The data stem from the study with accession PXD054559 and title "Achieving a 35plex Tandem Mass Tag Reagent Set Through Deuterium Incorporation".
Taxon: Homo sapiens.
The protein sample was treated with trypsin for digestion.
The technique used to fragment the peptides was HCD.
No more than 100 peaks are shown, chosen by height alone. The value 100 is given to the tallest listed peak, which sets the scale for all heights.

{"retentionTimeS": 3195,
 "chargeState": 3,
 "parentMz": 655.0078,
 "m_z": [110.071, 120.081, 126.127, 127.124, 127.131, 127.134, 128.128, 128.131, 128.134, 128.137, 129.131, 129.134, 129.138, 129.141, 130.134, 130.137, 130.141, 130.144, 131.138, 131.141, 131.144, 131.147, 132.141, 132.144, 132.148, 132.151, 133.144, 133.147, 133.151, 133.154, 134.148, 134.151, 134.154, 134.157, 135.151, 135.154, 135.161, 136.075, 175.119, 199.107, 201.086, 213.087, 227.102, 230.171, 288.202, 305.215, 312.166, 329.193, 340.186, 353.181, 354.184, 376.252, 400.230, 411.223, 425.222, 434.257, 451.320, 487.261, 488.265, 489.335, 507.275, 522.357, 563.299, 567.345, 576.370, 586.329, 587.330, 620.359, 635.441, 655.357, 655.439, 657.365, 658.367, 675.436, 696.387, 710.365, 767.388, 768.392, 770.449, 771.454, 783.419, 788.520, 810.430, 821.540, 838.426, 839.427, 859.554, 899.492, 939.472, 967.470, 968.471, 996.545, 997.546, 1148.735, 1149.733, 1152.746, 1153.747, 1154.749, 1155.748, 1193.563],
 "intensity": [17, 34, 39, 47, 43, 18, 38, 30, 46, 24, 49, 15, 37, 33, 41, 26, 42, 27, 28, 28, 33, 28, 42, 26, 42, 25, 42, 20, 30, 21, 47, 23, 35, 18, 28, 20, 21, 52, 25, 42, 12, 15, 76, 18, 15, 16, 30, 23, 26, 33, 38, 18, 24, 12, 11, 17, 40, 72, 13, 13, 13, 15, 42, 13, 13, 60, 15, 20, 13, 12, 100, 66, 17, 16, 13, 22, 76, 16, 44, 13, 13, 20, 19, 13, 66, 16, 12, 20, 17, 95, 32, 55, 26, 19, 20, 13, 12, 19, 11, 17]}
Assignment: [TMTpro]-EEFGAEPELAVSAPGR
Assignment confidence: very high
Modifications: a TMTpro tag on the N-terminus
Formula: C80[13C]7H136N20[15N]2O29
Theoretical neutral mass: 1962.0019 Da
Backbone bonds with an ion: 14 of 15
Protein: Galactokinase (GALK1, P51570)
Location: 22-37
Neutral mass: 1962.002 Da
Order not shown by the fragments: P14-G15
Peaks accounted for: 175.119 [y1] | 329.193 [y3] | 400.230 [y4] | 487.261 [y5] | 586.329 [y6] | 657.365 [y7] | 770.449 [y8] | 899.492 [y9] | 996.545 [y10] | 434.257 [b1] | 563.299 [b2] | 710.365 [b3] | 767.388 [b4] | 838.426 [b5] | 967.470 [b6] | 1193.563 [b8] | 312.166 [y3-NH3] | 810.430 [a5] | 939.472 [a6] | 199.107 [internal EP-CO] | 201.086 [internal AE] | 227.102 [internal EP] | 340.186 [internal PEL] | 411.223 [internal PELA] | 120.081 [imm(F)] | 305.215 [whole tag] | 126.127 [reporter ion] | 127.124 [reporter ion] | 127.131 [reporter ion] | 127.134 [reporter ion] | 128.128 [reporter ion] | 128.131 [reporter ion] | 128.134 [reporter ion] | 128.137 [reporter ion] | 129.131 [reporter ion] | 129.134 [reporter ion] | 129.138 [reporter ion] | 129.141 [reporter ion] | 130.134 [reporter ion] | 130.137 [reporter ion] | 130.141 [reporter ion] | 130.144 [reporter ion] | 131.138 [reporter ion] | 131.141 [reporter ion] | 131.144 [reporter ion] | 131.147 [reporter ion] | 132.141 [reporter ion] | 132.144 [reporter ion] | 132.148 [reporter ion] | 132.151 [reporter ion] | 133.144 [reporter ion] | 133.147 [reporter ion] | 133.151 [reporter ion] | 133.154 [reporter ion] | 134.148 [reporter ion] | 134.151 [reporter ion] | 134.154 [reporter ion] | 134.157 [reporter ion] | 135.151 [reporter ion] | 135.154 [reporter ion] | 135.161 [reporter ion] | 488.265 [y5 M+1] | 587.330 [y6 M+1] | 658.367 [y7 M+1] | 768.392 [b4 M+1] | 771.454 [y8 M+1] | 839.427 [b5 M+1] | 968.471 [b6 M+1] | 997.546 [y10 M+1]